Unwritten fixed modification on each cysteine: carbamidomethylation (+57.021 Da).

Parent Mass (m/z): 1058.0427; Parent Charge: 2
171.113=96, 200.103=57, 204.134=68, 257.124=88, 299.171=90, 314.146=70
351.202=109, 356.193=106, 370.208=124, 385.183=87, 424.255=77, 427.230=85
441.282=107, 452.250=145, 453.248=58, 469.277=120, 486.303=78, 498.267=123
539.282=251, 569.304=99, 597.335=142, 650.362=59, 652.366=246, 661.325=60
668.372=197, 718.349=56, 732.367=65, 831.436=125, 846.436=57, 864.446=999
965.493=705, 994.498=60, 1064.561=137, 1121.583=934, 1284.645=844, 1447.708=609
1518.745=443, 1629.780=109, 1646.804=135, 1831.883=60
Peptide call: VALGGAQAYYGVTPDLSTFGK [0.99]
Modifications: none
Theoretical neutral mass: 2114.0684 Da
Precursor error: +1.1 ppm
Intensity explained: 87%
Marked peaks: {"y2 +GK": 204.134, "y3 +F": 351.202, "y4 +T": 452.250, "y5 +S": 539.282, "y6 +L": 652.366, "y8 +PD": 864.446, "y9 +T": 965.493, "y10 +V": 1064.561, "y11 +G": 1121.583, "y12 +Y": 1284.645, "y13 +Y": 1447.708, "y14 +A": 1518.745, "y15 +Q": 1646.804, "y18 +GGA": 1831.883, "b2 +VA": 171.113, "b6": 469.277, "b7 +Q": 597.335, "b8 +A": 668.372, "b9 +Y": 831.436, "b10 +Y": 994.498, "y8-18": 846.436, "y15-17": 1629.780, "b8-18": 650.362, "a6": 441.282, "int(AQ)": 200.103, "int(GAQ)": 257.124, "int(ALGG)": 299.171, "int(GGAQ)": 314.146}

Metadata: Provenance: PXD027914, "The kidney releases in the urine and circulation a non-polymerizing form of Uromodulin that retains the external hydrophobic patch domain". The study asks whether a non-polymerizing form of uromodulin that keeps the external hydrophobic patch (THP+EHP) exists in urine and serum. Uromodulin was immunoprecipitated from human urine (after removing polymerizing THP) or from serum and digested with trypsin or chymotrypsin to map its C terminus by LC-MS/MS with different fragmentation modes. Recorded for this sample: organism: Homo sapiens; method: Orbitrap Fusion Lumos, trypsin digest, EThcD. Proteins were digested with trypsin. Fragmentation | HCD.